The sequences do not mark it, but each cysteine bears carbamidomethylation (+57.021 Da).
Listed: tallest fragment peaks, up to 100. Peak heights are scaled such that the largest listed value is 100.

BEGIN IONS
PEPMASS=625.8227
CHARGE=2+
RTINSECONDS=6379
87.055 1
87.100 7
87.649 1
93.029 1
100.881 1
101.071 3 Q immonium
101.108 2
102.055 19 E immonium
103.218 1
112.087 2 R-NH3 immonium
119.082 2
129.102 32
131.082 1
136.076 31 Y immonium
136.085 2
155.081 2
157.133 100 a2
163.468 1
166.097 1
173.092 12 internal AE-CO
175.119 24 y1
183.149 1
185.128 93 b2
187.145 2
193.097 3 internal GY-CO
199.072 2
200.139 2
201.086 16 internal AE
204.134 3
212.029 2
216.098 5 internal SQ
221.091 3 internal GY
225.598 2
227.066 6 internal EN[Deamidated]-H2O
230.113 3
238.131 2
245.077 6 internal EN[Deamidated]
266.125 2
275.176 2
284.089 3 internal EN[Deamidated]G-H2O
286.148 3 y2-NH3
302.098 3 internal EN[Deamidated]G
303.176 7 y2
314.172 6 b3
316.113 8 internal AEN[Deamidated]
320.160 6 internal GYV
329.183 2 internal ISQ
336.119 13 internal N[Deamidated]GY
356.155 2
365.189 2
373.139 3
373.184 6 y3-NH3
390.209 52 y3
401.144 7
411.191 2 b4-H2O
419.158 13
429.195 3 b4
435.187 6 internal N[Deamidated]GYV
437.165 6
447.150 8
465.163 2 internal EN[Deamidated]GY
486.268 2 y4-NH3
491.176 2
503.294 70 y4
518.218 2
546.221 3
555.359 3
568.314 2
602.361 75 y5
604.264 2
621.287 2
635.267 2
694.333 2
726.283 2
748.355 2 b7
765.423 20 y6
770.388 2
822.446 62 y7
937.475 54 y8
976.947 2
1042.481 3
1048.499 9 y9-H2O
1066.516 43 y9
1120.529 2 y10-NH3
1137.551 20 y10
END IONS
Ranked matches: {"LAEN[Deamidated]GYVISQR": "secure, 99%"}
Modified residues: deamidation on N4 | Chemical formula: C54H87N15O19 | Matched intensity: 84% | Cleavages seen: 10 of 10 | Precursor neutral mass: 1249.631 Da | Stretches of unproven order: none

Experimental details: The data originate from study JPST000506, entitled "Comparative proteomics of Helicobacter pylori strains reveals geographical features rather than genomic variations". Sample conditions: organism: Helicobacter pylori. Protein cleavage by trypsin.